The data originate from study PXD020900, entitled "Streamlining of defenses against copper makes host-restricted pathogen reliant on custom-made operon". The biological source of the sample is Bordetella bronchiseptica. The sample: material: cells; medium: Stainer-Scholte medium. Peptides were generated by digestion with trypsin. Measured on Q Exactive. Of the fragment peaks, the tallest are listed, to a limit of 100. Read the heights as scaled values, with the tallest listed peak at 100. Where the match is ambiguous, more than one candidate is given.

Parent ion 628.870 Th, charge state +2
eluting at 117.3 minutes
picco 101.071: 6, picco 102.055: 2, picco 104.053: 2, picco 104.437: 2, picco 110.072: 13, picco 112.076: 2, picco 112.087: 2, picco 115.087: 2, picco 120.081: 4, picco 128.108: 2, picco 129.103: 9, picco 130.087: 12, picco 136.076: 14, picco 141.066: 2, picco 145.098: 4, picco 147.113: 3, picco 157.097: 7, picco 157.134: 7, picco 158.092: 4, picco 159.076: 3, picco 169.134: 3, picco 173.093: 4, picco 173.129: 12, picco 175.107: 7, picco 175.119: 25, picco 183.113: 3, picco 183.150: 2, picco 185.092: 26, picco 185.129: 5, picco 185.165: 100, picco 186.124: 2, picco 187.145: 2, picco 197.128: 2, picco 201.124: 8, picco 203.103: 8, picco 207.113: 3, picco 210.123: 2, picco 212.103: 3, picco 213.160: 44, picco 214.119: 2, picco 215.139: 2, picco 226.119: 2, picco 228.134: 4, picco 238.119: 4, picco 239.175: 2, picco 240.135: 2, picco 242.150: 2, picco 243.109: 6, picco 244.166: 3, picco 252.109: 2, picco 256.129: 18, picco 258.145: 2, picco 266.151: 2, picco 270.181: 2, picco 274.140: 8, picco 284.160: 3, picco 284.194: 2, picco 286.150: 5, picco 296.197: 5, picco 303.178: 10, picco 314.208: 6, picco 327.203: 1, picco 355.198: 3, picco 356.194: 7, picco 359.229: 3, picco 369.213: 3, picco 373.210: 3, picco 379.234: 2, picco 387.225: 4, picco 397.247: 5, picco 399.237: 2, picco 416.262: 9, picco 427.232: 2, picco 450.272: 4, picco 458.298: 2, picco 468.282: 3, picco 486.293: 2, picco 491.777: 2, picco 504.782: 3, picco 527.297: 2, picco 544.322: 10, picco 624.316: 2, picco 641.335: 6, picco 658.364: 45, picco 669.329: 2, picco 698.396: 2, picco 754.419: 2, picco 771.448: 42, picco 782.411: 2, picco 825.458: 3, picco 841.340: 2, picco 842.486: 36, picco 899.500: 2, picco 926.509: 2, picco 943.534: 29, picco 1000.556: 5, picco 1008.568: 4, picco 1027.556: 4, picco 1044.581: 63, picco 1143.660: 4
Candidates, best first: {"LVTTAINQLQR": 0.99}
Mods: none
Chemical formula: C54H97N17O17
Bond coverage: 10 of 10
Neutral mass: 1255.725 Da
Order not fixed by the main ion series: none
Labelled peaks: 101.07 = Imm-Q, 112.09 = Imm-R-NH3, 145.10 = internal TA-CO, 157.13 = internal AI-CO, 158.09 = y1-NH3, 173.09 = internal TA, 173.13 = internal VT-CO, 175.11 = internal TT-CO, 175.12 = y1, 183.11 = internal VT-H2O, 185.09 = internal TT-H2O, 185.13 = internal AI, 185.17 = a2, 201.12 = internal VT, 203.10 = internal TT, 213.16 = b2, 228.13 = internal IN, 242.15 = internal QL, 243.11 = internal NQ, 256.13 = internal TTA-H2O, 274.14 = internal TTA, 286.15 = y2-NH3, 296.20 = b3-H2O, 303.18 = y2, 314.21 = b3, 356.19 = internal INQ, 373.21 = internal VTTA, 387.23 = internal TTAI, 397.25 = b4-H2O, 399.24 = y3-NH3, 416.26 = y3, 427.23 = internal AINQ, 458.30 = a5, 468.28 = b5-H2O, 486.29 = b5, 527.30 = y4-NH3, 544.32 = y4, 641.34 = y5-NH3, 658.36 = y5, 754.42 = y6-NH3, 771.45 = y6, 825.46 = y7-NH3, 842.49 = y7, 926.51 = y8-NH3, 943.53 = y8, 1027.56 = y9-NH3, 1044.58 = y9, 1143.66 = y10